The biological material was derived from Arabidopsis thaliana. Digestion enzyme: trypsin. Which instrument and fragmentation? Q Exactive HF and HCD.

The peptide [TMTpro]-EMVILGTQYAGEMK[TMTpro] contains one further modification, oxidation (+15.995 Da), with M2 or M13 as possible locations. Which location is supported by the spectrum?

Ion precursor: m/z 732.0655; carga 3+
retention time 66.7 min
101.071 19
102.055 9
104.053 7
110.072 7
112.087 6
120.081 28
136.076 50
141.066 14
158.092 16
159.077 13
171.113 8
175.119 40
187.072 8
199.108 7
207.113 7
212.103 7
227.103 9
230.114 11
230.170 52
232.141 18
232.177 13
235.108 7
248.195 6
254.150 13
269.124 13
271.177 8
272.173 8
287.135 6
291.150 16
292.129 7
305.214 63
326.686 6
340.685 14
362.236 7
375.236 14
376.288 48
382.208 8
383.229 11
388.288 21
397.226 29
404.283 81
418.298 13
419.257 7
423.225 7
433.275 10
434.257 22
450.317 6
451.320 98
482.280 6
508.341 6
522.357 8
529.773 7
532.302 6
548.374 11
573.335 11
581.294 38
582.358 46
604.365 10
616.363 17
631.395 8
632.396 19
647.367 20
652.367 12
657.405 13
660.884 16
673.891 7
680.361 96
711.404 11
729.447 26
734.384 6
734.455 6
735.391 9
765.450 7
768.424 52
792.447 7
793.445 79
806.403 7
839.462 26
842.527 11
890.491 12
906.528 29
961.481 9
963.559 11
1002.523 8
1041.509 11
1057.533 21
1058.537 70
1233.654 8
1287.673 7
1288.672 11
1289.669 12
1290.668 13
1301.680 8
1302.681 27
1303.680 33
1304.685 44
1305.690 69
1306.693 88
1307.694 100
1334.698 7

b3 at 680.361, y4 at 768.424 and b4 at 793.445: consistent with M2, not with M13. The peptide is [TMTpro]-EM[Oxidation]VILGTQYAGEMK[TMTpro], with the modification on M2.

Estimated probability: 0.99
Interpreted peaks:
* 451.320 = y1
* 582.358 = y2
* 711.404 = y3
* 768.424 = y4
* 839.462 = y5
* 1002.523 = y6
* 434.257 = b1
* 581.294 = b2
* 680.361 = b3
* 793.445 = b4
* 906.528 = b5
* 963.559 = b6
* 616.363 = b3-CH4SO
* 729.447 = b4-CH4SO
* 842.527 = b5-CH4SO
* 652.367 = a3
* 765.450 = a4
* 269.124 = int GTQ-H2O
* 287.135 = int GTQ
* 292.129 = int YAG
* 101.071 = immonium Q
* 102.055 = immonium E
* 104.053 = immonium M
* 136.076 = immonium Y
* 305.214 = cleaved tag